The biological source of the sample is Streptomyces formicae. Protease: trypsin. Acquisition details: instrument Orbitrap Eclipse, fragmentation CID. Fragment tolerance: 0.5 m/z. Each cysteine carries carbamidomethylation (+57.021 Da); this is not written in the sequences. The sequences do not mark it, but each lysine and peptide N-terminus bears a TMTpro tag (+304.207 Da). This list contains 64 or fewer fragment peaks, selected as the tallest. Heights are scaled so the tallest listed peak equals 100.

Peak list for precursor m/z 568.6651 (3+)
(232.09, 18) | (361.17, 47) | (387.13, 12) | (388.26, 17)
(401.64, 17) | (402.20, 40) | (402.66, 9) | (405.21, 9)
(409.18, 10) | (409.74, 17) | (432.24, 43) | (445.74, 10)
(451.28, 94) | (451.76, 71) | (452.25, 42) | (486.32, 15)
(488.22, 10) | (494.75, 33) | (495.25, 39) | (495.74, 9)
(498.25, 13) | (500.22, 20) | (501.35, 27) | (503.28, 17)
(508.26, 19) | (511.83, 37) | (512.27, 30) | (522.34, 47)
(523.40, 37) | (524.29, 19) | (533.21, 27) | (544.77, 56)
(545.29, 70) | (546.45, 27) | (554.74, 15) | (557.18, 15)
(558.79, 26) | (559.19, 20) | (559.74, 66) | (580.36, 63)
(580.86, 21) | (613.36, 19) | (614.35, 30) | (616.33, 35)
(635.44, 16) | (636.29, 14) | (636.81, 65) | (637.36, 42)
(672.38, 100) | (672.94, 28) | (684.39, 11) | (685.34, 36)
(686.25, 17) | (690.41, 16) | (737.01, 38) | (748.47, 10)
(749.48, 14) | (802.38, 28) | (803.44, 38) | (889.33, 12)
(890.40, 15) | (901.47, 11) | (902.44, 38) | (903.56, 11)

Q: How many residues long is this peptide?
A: It contains 13 residues.

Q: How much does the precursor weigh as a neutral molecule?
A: 1702.973 Da, from (m/z − 1.00728) × 3.

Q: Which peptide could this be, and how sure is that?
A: GQSLIVWAIAEGR
Chance of being right: 0.99
Alternatives: none in contention

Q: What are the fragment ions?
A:
* 232.09 = y2
* 361.17 = y3
* 432.24 = y4
* 545.29 = y5
* 616.33 = y6
* 802.38 = y7
* 401.64 = y7^2
* 901.47 = y8
* 451.28 = y8^2
* 508.26 = y9^2
* 690.41 = b4
* 803.44 = b5
* 544.77 = b7^2
* 580.36 = b8^2
* 636.81 = b9^2
* 737.01 = b11^2
* 546.45 = y5 M+1

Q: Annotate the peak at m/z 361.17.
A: The ion at m/z 361.17 is y3, corresponding to the last 3 residues (EGR), charge 1+.

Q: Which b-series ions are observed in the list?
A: b4, b5, b7, b8, b9 and b11.